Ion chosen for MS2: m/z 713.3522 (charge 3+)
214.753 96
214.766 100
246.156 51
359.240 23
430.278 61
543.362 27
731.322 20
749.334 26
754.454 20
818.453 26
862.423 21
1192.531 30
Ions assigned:
246.16	y2 +AR
359.24	y3 +I
430.28	y4 +A
543.36	y5 +L
818.45	y7 +QM(ox)
749.33	b7
862.42	b8 +L
1192.53	b12
754.45	y7-CH4SO
731.32	b7-H2O
Interpretation: RNNYGGSLSGGEQQM(ox)LAIAR, probability 0.90
Molecular formula: C87H144N30O31S
Monoisotopic mass: 2137.0334 Da
Precursor error: +0.6 ppm
Share of listed intensity explained: 61%
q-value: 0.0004
Source protein: High affinity branched-chain amino acid ABC transporter, ATP-binding protein (NAMH_0211, B9L7M6)
Observed mass: 2137.035 Da

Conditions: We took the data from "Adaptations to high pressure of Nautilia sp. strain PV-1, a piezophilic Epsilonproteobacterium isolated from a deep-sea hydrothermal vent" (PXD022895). In terms of species, the sample is from Nautilia sp. PV-1. The proteins were cleaved with trypsin. These spectra were measured on Q Exactive HF.